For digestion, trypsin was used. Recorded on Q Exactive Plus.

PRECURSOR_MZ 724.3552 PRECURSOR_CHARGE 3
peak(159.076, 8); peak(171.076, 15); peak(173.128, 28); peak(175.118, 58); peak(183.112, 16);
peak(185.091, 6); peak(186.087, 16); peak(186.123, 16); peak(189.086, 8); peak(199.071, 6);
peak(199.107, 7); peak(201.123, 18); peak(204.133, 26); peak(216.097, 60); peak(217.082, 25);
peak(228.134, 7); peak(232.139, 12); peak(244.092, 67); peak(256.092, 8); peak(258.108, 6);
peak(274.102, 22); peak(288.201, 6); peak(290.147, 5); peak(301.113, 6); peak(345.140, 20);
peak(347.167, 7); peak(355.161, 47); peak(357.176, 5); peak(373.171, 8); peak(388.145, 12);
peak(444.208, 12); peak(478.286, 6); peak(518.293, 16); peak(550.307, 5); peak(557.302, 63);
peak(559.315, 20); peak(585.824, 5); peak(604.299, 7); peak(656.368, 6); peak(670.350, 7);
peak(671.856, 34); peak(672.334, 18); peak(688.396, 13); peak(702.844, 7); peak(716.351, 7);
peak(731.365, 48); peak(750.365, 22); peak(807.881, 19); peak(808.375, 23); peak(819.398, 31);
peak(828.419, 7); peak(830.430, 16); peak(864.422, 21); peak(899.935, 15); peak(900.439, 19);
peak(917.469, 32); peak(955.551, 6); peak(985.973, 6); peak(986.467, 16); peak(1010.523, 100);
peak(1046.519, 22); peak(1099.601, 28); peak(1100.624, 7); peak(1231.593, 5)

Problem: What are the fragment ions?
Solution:
y(1)+ +R 175.12
y(2)+ +D 290.15
y(3)+ +G 347.17
y(6)+ +VPL 656.37
y(9)+ +PEQ 1010.52
y(13)++ 670.35
y(14)++ +C[Carbamidomethyl] 750.37
y(16)++ +ID 864.42
y(17)++ +A 899.94
y(18)++ +D[Carbamidomethyl] 985.97
b(2)+ +VT 201.12
b(3)+ +D[Carbamidomethyl] 373.17
b(4)+ +A 444.21
b(15)++ 807.88
b(2)-H2O+ 183.11
b(3)-H2O+ 355.16
a(2)+ 173.13
int TD[Carbamidomethyl]A 345.14
int D[Carbamidomethyl]AI 357.18
y(17)++ isotope 900.44

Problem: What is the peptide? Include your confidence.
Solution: VTD[Carbamidomethyl]AIDC[Carbamidomethyl]GSGKPEQVPLGDR (good, 90%)